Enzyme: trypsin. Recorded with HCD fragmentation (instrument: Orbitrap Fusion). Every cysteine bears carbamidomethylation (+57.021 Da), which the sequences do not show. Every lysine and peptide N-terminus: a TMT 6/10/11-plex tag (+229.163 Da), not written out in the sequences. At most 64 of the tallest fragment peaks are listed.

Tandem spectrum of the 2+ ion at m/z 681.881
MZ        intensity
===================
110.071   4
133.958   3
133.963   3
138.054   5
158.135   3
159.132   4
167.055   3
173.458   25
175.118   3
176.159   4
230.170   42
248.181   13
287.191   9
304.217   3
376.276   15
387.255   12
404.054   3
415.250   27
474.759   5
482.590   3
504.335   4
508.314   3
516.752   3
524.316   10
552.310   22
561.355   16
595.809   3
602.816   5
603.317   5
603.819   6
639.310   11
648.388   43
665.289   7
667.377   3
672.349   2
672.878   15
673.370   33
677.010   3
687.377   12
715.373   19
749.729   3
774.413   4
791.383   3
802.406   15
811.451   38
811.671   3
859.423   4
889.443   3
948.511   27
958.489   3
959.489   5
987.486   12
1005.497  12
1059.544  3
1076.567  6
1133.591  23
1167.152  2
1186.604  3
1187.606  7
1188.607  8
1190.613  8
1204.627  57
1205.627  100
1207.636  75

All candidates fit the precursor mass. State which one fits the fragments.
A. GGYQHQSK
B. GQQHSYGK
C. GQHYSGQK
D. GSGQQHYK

C; GQHYSGQK.

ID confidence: 99%
Peak identities:
ion	m/z
y4	648.388
cleaved tag	230.170
y5	811.451
p-17^2	673.370
y6	948.511
b2	415.250
b3	552.310
b4	715.373
y3	561.355
y1	376.276
p-18^2	672.878
b5	802.406
a2	387.255
a4	687.377
b7	987.486
a3	524.316
b1	287.191
y7	1076.567
a7	959.489
y6^2	474.759
Imm-H	110.071
a5	774.413
b6	859.423
y2	504.335
y7-17	1059.544